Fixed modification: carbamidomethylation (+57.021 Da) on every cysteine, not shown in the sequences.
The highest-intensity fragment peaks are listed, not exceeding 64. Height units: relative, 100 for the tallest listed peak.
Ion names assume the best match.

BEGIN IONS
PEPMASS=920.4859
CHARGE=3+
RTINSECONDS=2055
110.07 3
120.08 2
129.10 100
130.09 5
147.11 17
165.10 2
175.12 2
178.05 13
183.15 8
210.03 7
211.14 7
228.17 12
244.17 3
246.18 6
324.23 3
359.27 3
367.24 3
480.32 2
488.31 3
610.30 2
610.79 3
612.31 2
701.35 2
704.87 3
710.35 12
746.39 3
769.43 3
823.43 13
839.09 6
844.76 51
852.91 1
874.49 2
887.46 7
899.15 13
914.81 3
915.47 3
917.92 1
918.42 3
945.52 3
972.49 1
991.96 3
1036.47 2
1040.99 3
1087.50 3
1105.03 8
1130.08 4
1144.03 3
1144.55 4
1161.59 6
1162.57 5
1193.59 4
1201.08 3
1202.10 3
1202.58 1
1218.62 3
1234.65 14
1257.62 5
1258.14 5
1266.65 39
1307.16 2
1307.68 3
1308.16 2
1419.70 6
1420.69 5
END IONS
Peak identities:
  147.11 y1 +K
  246.18 y2 +V
  359.27 y3 +L
  488.31 y4 +E
  746.39 y6 +EE
  874.49 y7 +K
  945.52 y8 +A
  612.31 y10²⁺ +M(ox)M
  1040.99 y17²⁺
  1105.03 y18²⁺ +Q
  1161.59 y19²⁺ +L
  1266.65 y21²⁺ +PL
  844.76 y21³⁺
  887.46 y22³⁺ +K
  228.17 b2 +VK
  1201.08 b20²⁺
  1257.62 b21²⁺ +L
  1307.16 b22²⁺ +V
  129.10 y1-H2O
  130.09 y1-NH3
  1234.65 y21-CH4SO²⁺
  1258.14 y21-NH3²⁺
  211.14 b2-NH3
  899.15 prec-CH4SO³⁺
  914.81 prec-NH3³⁺
  324.23 int. PLL
First choice: VKPLLQVSRQEEEM(ox)MAKEEELVK
Reliability: 50%
Other contenders: VKPLLQVSRQEEEMM(ox)AKEEELVK (45%)
From protein: Myosin-9 (MYH9, P35579); Residues: 834-856; Taxon: Homo sapiens; Observed mass: 2758.436 Da

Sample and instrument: In terms of species, the sample is from Homo sapiens. Enzyme: trypsin. The fragmentation method was HCD.